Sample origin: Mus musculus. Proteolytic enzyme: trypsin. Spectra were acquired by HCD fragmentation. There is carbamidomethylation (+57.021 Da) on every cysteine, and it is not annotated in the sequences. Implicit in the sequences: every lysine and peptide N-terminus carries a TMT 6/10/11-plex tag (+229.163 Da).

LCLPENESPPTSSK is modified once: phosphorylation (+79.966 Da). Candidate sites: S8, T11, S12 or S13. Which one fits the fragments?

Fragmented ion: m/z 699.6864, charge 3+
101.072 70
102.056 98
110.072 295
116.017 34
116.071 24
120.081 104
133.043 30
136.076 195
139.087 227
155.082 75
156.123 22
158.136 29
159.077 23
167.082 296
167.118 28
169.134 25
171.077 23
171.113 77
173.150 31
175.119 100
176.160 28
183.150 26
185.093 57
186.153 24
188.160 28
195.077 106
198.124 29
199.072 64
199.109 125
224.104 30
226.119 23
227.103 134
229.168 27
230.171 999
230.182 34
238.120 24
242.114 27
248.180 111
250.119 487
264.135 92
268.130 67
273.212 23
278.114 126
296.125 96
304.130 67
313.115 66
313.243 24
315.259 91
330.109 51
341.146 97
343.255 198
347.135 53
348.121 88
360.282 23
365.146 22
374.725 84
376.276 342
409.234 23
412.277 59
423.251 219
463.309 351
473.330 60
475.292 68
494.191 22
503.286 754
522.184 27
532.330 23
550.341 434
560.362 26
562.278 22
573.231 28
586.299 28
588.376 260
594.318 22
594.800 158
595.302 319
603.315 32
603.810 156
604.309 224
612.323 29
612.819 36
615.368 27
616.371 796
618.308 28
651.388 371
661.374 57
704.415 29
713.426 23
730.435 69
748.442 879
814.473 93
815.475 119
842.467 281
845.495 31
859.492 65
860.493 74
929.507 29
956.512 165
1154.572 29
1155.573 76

The position is S8, as in LCLPENES(+79.97)PPTSSK. y6++ at 423.251, y4 at 651.388 and y5 at 748.442: consistent with S8, not with T11. Evidence: y3 at 550.341, y4 at 651.388 and y5 at 748.442. Fits S8. Does not fit S12. Supporting ion data: y3 at 550.341, y4 at 651.388 and y5 at 748.442. Fit: S8, not S13.

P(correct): 99%
Identified fragments:
mz,ion
102.056,Imm-E
133.043,Imm-C(cam)
171.113,internal PT-CO
199.109,internal PT
227.103,internal PE
230.171,intact tag
315.259,a1
341.146,internal PEN
343.255,b1
374.725,y5++
376.276,y1
423.251,y6++
463.309,y2
475.292,a2
503.286,b2
532.330,y3-H2O
550.341,y3
588.376,a3
616.371,b3
651.388,y4
713.426,b4
730.435,y5-H2O
748.442,y5
814.473,a5
842.467,b5
845.495,y6
956.512,b6
1154.572,b8-H3PO4